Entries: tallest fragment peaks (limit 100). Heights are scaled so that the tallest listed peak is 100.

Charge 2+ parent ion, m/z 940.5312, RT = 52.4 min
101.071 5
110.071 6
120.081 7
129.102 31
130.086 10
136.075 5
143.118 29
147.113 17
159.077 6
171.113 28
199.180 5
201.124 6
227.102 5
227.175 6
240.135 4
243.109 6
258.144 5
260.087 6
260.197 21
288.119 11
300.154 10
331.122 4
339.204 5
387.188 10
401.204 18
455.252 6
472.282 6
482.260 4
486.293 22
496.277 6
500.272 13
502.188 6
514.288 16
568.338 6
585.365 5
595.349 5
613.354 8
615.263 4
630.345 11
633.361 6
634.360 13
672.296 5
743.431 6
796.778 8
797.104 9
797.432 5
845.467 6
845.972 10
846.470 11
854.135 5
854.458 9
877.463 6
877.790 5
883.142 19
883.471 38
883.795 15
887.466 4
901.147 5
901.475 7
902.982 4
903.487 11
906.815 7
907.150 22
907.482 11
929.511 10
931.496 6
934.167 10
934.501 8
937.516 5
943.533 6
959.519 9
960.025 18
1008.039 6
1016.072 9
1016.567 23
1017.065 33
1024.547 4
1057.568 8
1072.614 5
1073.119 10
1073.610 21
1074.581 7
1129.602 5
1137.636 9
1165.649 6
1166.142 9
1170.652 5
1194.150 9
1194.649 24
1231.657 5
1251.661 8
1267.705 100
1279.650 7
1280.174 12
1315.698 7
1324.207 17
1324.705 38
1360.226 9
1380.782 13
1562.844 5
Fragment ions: 1267.71: y11 | 129.10: y1-H2O | 401.20: int(TGEL) | 147.11: y1 | 500.27: b5 | 1380.78: y12 | 634.36: y11++ | 630.35: y6 | 288.12: int(TGE) | 130.09: y1-NH3 | 929.51: y8 | 300.15: int(GEL) | 387.19: b4 | 1137.64: b10 | 613.35: b6 | 1057.57: y9 | 743.43: y7 | 201.12: b2 | 101.07: Imm-Q | 258.14: b3 | 595.35: b6-H2O | 1170.65: y10 | 339.20: int(PLQ) | 240.14: b3-H2O | 482.26: b5-H2O
Interpretation: VTGELLPLQWLGIESPK, 0.99
Chemical formula: C88H142N20O25; Monoisotopic mass: 1879.0455 Da; Share of listed intensity explained: 30%; Protein's organism: Akkermansia muciniphila; Precursor neutral mass: 1879.048 Da

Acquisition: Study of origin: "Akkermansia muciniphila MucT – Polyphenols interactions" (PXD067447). The sample originates from Akkermansia muciniphila ATCC BAA-835. Sample conditions: strain: MucT (ATCC BAA-835); material: cells; medium: basal medium; treatment: vehicle control; time: 21 h. enzyme=trypsin. The instrument in this experiment was Orbitrap Exploris 480; ions were fragmented by HCD.